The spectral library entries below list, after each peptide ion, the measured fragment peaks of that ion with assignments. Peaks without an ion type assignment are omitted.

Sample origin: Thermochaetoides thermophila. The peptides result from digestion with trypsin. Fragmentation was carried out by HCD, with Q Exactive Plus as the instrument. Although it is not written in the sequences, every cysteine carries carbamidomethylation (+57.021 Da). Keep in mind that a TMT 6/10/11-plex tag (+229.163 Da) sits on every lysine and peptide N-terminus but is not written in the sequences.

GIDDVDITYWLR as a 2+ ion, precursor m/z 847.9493
1408.710	13 (y11+)
1407.695	6 (b10+)
1295.618	14 (y10+)
1221.620	22 (b9+)
1203.604	14 (b9-H2O+)
1180.596	35 (y9+)
1065.571	46 (y8+)
1058.552	25 (b8+)
1040.544	20 (b8-H2O+)
966.502	14 (y7+)
957.510	21 (b7+)
851.475	83 (y6+)
844.423	100 (b6+)
839.446	17 (p-H2O++ 13C)
838.941	11 (p-H2O++)
738.391	10 (y5+)
729.396	16 (b5+)
630.328	63 (b4+)
515.302	52 (b3+)
457.254	9 (y3-NH3+)
400.274	13 (b2+)
372.280	16 (a2+)
287.190	19 (b1+)
271.175	11 (y2-NH3+)
230.170	66 (cleaved tag)
175.118	53 (y1+)
159.091	34 (Imm-W)
158.092	6 (y1-NH3+)
136.075	27 (Imm-Y)
How sure: near certain, 99%

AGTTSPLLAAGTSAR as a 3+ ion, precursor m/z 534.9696
970.574	6 (b8+)
956.554	6 (y10+)
857.491	90 (b7+)
829.497	16 (a7+)
746.414	48 (y8+)
647.355	75 (b5+)
633.330	100 (y7+)
629.344	70 (b5-H2O+)
619.359	8 (a5+)
615.320	4 (y7-H2O+)
562.293	69 (y6+)
560.322	16 (b4+)
544.280	4 (y6-H2O+)
542.313	8 (b4-H2O+)
491.256	63 (y5+)
459.275	8 (b3+)
434.234	8 (y4+)
333.187	4 (y3+)
316.161	5 (y3-NH3+)
315.176	11 (y3-H2O+)
230.170	20 (cleaved tag)
211.144	10 (PL internal)
185.128	4 (LA internal)
183.149	13 (PL-CO internal)
175.119	16 (y1+)
157.133	4 (LA-CO internal)
How sure: near certain, 99%

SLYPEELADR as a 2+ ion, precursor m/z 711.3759
1247.629	37 (b9+)
1132.608	9 (b8+)
1105.550	31 (y9+)
1061.572	17 (b7+)
992.467	38 (y8+)
948.486	61 (b6+)
920.493	11 (a6+)
829.404	73 (y7+)
819.444	32 (b5+)
812.377	7 (y7-NH3+)
791.447	6 (a5+)
732.349	5 (y6+)
702.371	21 (p-H2O++)
655.292	6 (PEELAD internal)
603.309	26 (y5+)
593.349	97 (b3+)
565.352	17 (a3+)
474.266	34 (y4+)
469.228	4 (PEEL internal)
430.285	49 (b2+)
412.275	5 (b2-H2O+)
402.290	14 (a2+)
356.144	13 (PEE internal)
344.156	11 (y3-NH3+)
317.201	44 (b1+)
290.145	4 (y2+)
289.207	11 (a1+)
273.119	13 (y2-NH3+)
230.170	63 (cleaved tag)
227.102	7 (PE internal)
175.119	100 (y1+)
158.092	9 (y1-NH3+)
136.075	6 (Imm-Y)
112.087	6 (Imm-R-NH3)
102.055	4 (Imm-E)
How sure: near certain, 99%